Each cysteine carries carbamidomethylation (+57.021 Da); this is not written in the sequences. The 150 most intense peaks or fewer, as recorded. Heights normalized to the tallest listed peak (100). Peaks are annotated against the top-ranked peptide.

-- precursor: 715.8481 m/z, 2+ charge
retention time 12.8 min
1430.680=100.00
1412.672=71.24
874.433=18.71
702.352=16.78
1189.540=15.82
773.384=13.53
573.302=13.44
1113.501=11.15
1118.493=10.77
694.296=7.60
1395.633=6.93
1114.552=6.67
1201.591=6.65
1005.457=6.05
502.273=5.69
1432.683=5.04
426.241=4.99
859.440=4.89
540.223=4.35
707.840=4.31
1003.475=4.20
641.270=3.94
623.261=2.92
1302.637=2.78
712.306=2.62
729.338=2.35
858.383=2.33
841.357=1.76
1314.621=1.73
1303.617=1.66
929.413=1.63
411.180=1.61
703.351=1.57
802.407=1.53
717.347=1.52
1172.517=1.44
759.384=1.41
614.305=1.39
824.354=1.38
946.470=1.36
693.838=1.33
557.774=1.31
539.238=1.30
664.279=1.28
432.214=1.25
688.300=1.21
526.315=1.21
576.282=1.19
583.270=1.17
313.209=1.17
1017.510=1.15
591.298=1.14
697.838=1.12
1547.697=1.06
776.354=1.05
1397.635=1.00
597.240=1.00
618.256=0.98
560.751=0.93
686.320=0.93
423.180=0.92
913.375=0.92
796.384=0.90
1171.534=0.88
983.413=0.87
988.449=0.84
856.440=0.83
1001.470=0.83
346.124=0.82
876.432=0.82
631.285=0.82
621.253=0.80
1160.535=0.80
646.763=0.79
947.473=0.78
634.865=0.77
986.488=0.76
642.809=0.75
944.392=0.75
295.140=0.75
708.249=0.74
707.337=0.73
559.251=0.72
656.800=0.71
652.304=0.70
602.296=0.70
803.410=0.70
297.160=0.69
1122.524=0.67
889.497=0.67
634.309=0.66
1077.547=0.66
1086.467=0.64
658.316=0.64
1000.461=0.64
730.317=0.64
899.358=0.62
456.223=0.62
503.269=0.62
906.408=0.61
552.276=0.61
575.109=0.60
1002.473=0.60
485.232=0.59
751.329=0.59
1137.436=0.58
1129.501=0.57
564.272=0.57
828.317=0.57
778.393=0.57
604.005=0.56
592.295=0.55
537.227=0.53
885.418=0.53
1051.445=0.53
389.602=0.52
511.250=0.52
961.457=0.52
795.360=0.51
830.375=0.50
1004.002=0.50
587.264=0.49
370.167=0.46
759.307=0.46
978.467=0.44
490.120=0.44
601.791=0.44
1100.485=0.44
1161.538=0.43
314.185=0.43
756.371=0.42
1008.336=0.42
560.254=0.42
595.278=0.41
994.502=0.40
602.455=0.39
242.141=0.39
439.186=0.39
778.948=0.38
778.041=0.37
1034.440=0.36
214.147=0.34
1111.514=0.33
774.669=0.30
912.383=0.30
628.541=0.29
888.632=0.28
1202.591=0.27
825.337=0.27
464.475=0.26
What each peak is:
- y4+, 502.273
- y5+, 573.302
- y6+, 702.352
- y7+, 773.384
- y8+, 874.433
- y9+, 1003.475
- y10+, 1118.493
- y11+, 1189.540
- y11++, 595.278
- y12+, 1302.637
- b7+, 729.338
- b8+, 858.383
- b9+, 929.413
- b10+, 1000.461
- y7-NH3+, 756.371
- y8-H2O+, 856.440
- y10-H2O+, 1100.485
- y11-H2O+, 1171.534
- y11-NH3+, 1172.517
- y12-H2O++, 642.809
- b4-NH3+, 411.180
- b5-H2O+, 539.238
- b5-NH3+, 540.223
- b6-NH3+, 641.270
- b7-NH3+, 712.306
- b8-NH3+, 841.357
- b9-NH3+, 912.383
- b10-NH3+, 983.413
- prec-NH3++, 707.337
- prec+, 1430.680
- int(DET), 346.124
- y6+ iso1, 703.351
Best hit: QLADETAEAAQQR (very high, 99%)
Formula: C57H95N19O24
Theoretical neutral mass: 1429.6797 Da
Matched intensity: 52%
Backbone bonds with an ion: 10 of 12
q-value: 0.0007
Protein match: Cell polarity protein (PDIGIT_LOCUS10827, A0A9W4XN58)
Precursor neutral mass: 1429.682 Da
Stretches of unproven order: Q11-R13
Likely interfering peptide: TQSPASGGGYVPPGR, charge 2, m/z 715.85; its peaks: y4+ 426.241, b5+ 485.232, y9+ 859.440, y10+ 946.470, b11+ 1005.457, y11+ 1017.510, y12+ 1114.552, y13+ 1201.591

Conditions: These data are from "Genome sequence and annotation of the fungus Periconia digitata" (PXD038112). Species of origin: Periconia digitata. Proteomic data were generated to support genome annotation of the fungus Periconia digitata, grown in several liquid media. Mycelium proteins were extracted sequentially with different buffers and analysed by LC-MS/MS. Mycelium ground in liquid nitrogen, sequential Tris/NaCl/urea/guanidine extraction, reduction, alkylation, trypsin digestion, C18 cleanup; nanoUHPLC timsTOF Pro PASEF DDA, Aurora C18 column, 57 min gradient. Recorded for this sample: strain: Y3 (CNCM I-4278); material: mycelium. Digest: trypsin. Source instrument: timsTOF Pro.